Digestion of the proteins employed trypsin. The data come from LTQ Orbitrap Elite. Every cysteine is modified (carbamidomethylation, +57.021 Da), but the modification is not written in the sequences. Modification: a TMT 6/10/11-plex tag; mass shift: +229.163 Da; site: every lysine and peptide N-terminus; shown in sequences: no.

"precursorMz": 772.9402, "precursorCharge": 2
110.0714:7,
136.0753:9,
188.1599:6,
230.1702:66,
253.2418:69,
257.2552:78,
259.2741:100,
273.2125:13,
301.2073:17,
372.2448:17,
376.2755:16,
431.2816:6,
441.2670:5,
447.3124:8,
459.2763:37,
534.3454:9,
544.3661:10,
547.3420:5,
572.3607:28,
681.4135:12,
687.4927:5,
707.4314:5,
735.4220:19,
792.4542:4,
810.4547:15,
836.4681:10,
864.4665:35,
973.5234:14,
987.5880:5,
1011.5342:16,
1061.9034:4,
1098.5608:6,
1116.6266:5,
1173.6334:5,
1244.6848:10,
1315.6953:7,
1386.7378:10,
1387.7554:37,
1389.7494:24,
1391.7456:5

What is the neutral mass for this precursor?
In daltons, 1543.866, from (m/z − 1.00728) × 2.

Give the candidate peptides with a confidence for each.
1. AASIYEFSAK, probability 99%

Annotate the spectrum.
136.0753 = Y immonium | 230.1702 = cleaved tag | 273.2125 = a1 | 301.2073 = b1 | 372.2448 = b2 | 376.2755 = y1 | 431.2816 = a3 | 441.2670 = b3-18 | 447.3124 = y2 | 459.2763 = b3 | 534.3454 = y3 | 544.3661 = a4 | 572.3607 = b4 | 681.4135 = y4 | 707.4314 = a5 | 735.4220 = b5 | 810.4547 = y5 | 836.4681 = a6 | 864.4665 = b6 | 973.5234 = y6 | 1011.5342 = b7 | 1098.5608 = b8 | 1173.6334 = y8

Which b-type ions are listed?
b1, b2, b3, b4, b5, b6, b7 and b8.

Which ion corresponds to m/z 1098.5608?
The m/z 1098.5608 peak is b8, meaning the first 8 residues (AASIYEFS), charge 1+.